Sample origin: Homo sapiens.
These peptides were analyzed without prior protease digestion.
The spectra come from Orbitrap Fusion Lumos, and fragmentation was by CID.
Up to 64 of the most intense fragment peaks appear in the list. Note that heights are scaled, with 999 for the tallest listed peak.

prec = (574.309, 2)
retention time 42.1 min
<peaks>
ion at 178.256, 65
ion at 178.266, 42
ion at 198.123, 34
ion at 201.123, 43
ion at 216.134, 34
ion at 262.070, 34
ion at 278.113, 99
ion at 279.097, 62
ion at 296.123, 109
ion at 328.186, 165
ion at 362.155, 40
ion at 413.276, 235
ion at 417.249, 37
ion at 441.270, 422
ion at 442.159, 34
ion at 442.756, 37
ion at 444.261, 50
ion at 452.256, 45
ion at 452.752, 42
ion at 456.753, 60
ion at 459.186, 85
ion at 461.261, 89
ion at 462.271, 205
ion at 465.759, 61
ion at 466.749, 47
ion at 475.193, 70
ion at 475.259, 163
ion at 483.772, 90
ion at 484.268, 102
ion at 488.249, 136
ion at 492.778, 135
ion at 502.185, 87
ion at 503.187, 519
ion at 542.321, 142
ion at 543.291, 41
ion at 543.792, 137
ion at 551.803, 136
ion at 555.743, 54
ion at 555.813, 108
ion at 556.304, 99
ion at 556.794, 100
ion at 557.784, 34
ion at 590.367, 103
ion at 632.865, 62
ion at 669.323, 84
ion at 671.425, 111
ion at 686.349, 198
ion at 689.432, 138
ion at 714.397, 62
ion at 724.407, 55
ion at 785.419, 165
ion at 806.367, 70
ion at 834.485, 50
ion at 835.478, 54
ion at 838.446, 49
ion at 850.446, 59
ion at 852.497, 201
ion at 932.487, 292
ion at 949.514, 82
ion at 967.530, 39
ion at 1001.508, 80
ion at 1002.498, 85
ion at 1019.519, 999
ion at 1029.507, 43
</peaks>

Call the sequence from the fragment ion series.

Neutral precursor mass: 1146.603 Da, from m/z 574.309 at charge 2+.

y series from the C-terminal end, starting value H2O + H+ (19.018):
y2 296.123: +277.105 = a gap (could be N + Y, in either order)
y3 459.186: +163.063 = Y
y5 686.349: +227.163 = a gap (could be K + V, in either order)
y6 785.419: +99.070 = V
y7 932.487: +147.068 = F
y8 1019.519: +87.032 = S
Last y ion to MH+: 128.09 = K

b series, N-terminal residue first, counted from a proton (1.007):
b2 216.134: +215.127 = a gap (could be K + S, in either order)
b4 462.271: +246.137 = a gap (could be F + V, in either order)
b5 590.367: +128.096 = K
b6 689.432: +99.065 = V
b7 852.497: +163.065 = Y
The whole peptide (MH+ - H2O) lies 277.10 above the last b ion, matching a gap (could be N + Y, in either order)

From these steps alone: KSFVKVY<277.105>.

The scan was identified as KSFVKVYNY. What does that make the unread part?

- NY: calculated 277.106, observed 277.105
Calculated mass 1146.607 Da; observed 1146.603 Da.

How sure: firm, 99%
Fragment matches: y2 at 296.12 | y3 at 459.19 | y5 at 686.35 | y6 at 785.42 | y7 at 932.49 | y7++ at 466.75 | y8 at 1019.52 | b2 at 216.13 | b4 at 462.27 | b5 at 590.37 | b6 at 689.43 | b7 at 852.50 | b8++ at 483.77 | y2-H2O at 278.11 | y2-NH3 at 279.10 | y3-NH3 at 442.16 | y5-NH3 at 669.32 | y8-H2O at 1001.51 | y8-NH3 at 1002.50 | b2-H2O at 198.12 | b4-H2O at 444.26 | b6-H2O at 671.43 | b7-H2O at 834.49 | b7-NH3 at 835.48 | b8-NH3 at 949.51 | b8-NH3++ at 475.26